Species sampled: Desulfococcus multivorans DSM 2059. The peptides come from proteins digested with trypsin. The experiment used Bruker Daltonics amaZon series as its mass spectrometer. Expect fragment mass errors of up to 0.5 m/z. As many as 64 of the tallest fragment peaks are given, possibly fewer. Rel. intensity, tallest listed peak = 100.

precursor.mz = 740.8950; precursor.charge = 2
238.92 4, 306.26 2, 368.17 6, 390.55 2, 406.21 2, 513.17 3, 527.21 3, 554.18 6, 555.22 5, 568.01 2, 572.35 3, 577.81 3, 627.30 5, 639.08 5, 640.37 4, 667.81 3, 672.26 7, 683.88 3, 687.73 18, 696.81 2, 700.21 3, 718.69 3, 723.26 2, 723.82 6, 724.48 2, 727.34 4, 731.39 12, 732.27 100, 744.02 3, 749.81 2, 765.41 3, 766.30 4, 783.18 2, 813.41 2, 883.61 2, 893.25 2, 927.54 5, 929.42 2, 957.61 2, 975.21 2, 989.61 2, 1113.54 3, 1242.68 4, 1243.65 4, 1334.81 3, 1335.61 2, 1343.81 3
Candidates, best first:
1. HTEWPQIQASGVK [high]
Modified residues: none
Elemental formula: C66H101N19O20
Calculated mass: 1479.7470 Da
Bond coverage: 5 of 12
Source protein: CRISPR-associated RAMP protein, Cmr4 family (dsmv_0847, S7ULT9)
Organism: Desulfococcus multivorans
Measured neutral mass: 1479.775 Da
Order taken from the database: P5-V12
Annotation: 927.54 y9, 1113.54 y10, 1242.68 y11, 1343.81 y12, 368.17 b3, 554.18 b4, 1334.81 b12, 572.35 y6-NH3, 813.41 y8-NH3, 732.27 prec-H2O++